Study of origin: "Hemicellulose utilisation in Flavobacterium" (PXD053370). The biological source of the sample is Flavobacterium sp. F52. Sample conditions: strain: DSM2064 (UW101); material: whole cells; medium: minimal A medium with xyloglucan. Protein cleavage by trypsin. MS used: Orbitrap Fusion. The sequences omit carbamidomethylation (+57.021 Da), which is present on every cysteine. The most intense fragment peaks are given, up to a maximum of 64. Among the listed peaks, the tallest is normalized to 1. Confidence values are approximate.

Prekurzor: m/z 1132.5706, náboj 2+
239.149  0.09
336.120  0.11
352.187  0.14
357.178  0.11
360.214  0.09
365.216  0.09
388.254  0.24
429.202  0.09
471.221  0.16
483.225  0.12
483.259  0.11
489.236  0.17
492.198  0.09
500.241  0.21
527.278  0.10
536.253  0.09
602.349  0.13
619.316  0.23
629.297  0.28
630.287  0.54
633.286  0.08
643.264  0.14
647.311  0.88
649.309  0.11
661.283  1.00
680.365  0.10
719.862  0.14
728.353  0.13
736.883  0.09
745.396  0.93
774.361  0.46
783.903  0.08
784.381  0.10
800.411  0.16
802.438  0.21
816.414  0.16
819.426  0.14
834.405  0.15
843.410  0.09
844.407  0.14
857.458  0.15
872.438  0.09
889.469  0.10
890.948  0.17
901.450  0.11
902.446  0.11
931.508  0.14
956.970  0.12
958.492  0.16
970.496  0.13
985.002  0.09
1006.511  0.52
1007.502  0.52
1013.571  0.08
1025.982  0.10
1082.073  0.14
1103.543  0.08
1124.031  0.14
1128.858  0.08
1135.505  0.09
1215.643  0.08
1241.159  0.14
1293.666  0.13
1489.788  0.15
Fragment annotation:
352.187 → y3+ +VSF
680.365 → y6+ +TLN
429.202 → b5+
500.241 → b6+ +A
647.311 → b7+ +F
857.458 → b9+ +PI
958.492 → b10+ +T
483.225 → b6-NH3+
629.297 → b7-H2O+
630.287 → b7-NH3+
619.316 → a7+
1124.031 → prec-NH3++
527.278 → PITSQ internal
Proposed sequence: NTGGVAFPITSQYTFTLNVSF (0.90)
Chemical formula: C105H154N24O32
Calculated mass: 2263.1161 Da
Precursor mass error: +4.7 ppm
Intensity explained: 26%
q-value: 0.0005
Measured neutral mass: 2263.127 Da
Residues whose order the peaks leave open: N1-V5, P8-I9, S11-F15, T16-N18, V19-F21